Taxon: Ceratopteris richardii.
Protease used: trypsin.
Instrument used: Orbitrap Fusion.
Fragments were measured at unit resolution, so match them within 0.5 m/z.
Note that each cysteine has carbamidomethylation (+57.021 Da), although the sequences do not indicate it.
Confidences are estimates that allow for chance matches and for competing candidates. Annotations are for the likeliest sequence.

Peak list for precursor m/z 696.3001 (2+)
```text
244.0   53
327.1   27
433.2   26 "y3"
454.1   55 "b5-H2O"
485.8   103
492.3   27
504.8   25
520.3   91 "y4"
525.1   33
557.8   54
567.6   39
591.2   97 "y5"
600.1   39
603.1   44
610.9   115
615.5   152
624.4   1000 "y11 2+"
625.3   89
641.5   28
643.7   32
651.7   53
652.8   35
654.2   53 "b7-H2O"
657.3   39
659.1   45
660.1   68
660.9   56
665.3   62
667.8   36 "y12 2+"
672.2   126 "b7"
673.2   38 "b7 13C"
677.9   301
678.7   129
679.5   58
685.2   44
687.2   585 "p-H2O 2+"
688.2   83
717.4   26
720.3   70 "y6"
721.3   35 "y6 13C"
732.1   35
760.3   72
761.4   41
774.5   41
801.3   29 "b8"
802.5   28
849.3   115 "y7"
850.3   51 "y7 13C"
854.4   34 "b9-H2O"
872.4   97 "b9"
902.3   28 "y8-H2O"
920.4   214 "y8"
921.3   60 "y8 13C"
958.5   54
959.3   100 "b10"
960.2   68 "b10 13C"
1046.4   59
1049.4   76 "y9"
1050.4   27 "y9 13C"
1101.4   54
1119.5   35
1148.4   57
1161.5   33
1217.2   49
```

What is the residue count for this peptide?
13 residues long.

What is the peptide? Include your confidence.
- GSPTEAEEASEER 99%

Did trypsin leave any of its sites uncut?
Zero missed sites.

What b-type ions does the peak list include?
b7, b8, b9 and b10.